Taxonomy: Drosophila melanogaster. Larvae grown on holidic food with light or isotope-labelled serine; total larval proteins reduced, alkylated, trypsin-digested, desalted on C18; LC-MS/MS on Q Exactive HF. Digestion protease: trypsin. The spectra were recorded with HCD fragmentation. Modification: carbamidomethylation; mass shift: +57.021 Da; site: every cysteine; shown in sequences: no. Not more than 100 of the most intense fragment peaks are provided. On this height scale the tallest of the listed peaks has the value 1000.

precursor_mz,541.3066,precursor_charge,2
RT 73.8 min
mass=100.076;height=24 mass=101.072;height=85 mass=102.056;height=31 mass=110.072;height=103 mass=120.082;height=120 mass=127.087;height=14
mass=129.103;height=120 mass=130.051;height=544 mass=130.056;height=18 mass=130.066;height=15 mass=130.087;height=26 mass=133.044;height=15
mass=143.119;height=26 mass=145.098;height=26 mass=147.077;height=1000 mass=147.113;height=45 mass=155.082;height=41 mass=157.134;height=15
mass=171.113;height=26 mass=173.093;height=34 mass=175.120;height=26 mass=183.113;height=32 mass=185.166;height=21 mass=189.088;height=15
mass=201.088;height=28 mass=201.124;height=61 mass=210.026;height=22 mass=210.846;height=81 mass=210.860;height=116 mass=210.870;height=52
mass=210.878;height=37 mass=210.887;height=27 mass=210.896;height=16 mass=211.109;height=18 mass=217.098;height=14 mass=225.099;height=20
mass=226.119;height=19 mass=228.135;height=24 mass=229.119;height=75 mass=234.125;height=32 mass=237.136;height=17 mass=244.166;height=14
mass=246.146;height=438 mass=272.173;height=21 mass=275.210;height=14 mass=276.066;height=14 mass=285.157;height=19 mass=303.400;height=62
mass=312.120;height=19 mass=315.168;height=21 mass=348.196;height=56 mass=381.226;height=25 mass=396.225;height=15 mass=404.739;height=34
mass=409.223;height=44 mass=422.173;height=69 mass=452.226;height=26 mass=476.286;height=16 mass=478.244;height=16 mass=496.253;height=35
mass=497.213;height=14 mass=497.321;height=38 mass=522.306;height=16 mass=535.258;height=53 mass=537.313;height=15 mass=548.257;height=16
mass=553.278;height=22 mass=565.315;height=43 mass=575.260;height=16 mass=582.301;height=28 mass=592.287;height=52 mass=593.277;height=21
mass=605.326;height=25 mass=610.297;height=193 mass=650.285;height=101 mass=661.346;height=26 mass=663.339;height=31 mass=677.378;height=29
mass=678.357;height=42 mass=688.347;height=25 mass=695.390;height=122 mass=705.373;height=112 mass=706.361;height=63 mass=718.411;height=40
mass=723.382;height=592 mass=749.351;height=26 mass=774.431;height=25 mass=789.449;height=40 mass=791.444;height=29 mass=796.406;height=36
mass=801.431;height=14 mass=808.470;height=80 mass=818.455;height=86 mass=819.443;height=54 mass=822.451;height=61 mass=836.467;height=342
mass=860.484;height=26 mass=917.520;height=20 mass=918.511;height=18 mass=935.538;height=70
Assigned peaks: 147.08 y1, 246.15 y2, 171.11 b2, 409.22 b4, 496.25 b5, 610.30 b6, 723.38 b7, 836.47 b8, 935.54 b9, 130.05 y1-NH3, 228.14 y2-H2O, 229.12 y2-NH3, 478.24 b5-H2O, 592.29 b6-H2O, 593.28 b6-NH3, 705.37 b7-H2O, 706.36 b7-NH3, 818.46 b8-H2O, 819.44 b8-NH3, 917.52 b9-H2O, 918.51 b9-NH3, 143.12 a2, 244.17 a3, 381.23 a4, 582.30 a6, 695.39 a7, 808.47 a8, 225.10 int. HS, 315.17 int. SNL, 452.23 int. HSNL, 101.07 imm. Q, 110.07 imm. H
Peptide matches:
* IGTHSNLIVQ, probability 99%
Mods: none | Elemental formula: C47H80N14O15 | Monoisotopic mass: 1080.5928 Da | Matched intensity: 65% | Bonds covered: 7 of 9 | Organism: Drosophila melanogaster